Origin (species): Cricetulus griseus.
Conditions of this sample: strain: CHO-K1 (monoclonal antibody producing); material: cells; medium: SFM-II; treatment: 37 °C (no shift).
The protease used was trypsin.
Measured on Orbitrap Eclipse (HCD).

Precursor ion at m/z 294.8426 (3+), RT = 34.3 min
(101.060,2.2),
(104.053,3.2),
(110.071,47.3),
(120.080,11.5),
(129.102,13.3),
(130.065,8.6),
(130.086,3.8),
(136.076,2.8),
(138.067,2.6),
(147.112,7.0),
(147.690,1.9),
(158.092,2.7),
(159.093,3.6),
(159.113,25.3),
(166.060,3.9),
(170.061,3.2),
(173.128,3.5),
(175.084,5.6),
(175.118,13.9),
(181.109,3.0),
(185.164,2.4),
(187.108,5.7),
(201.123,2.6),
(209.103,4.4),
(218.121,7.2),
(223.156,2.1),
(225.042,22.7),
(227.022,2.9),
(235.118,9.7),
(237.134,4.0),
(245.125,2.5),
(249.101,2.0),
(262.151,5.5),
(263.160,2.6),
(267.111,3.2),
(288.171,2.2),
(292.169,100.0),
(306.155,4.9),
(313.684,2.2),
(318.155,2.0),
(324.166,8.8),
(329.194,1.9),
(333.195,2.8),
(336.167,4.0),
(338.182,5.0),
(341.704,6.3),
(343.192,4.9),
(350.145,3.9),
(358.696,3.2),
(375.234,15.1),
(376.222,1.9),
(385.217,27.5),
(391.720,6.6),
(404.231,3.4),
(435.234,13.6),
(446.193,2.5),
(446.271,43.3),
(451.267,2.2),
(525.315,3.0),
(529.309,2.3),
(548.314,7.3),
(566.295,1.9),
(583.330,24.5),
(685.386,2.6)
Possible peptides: {"LSVHALSR": "99%"}
Chemical formula: C38H67N13O11 | Calculated mass: 881.5083 Da | Organism: Cricetulus griseus
Explained peaks:
292.169: y5++
110.071: immonium H
446.271: y4
385.217: y7++
159.113: internal SV-CO
583.330: y5
375.234: y3
175.118: y1
324.166: internal SVH
341.704: y6++
187.108: internal SV
262.151: y2
306.155: internal SVH-H2O
209.103: internal HA
237.134: internal VH
173.128: a2
181.109: internal HA-CO
158.092: y1-NH3
201.123: b2
245.125: y2-NH3